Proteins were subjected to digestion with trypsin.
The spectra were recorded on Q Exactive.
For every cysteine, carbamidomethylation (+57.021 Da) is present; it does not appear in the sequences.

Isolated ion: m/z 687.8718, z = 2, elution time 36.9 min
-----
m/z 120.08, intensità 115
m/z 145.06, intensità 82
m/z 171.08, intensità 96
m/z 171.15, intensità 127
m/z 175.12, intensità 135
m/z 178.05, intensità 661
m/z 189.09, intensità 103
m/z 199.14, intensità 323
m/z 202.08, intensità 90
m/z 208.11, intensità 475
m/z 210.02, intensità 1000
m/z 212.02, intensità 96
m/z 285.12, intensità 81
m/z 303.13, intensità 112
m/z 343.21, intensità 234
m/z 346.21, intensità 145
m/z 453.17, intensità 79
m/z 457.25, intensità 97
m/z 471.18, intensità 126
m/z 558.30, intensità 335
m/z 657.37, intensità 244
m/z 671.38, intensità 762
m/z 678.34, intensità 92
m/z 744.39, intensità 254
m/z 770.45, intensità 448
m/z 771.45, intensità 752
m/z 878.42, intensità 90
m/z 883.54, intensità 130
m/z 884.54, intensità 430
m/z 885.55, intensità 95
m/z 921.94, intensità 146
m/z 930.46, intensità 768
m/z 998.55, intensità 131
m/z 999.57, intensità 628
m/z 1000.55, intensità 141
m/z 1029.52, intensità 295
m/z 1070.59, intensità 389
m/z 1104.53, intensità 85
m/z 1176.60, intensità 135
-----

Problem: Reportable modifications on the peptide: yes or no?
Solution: No, none to report.

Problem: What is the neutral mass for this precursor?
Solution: In daltons, 1373.729, from (m/z − 1.00728) × 2.

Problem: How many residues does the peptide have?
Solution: 13 amino acid residues.

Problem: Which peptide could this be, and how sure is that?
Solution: VVFVGESPSAQVR
Match probability: 99%

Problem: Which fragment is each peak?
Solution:
  120.08 immonium F
  171.15 a(2)
  175.12 y(1)
  199.14 b(2)
  346.21 b(3)
  657.37 y(6)
  744.39 y(7)
  930.46 y(9)
  1029.52 y(10)
  1176.60 y(11)
Looks chimeric with: SGGTADLVLTNPAR (2+, m/z 686.37): b(2) 145.06, b(3) 202.08, b(4) 303.13, y(3) 343.21, y(4) 457.25, y(5) 558.30, y(6) 671.38, y(7) 770.45, y(8) 883.54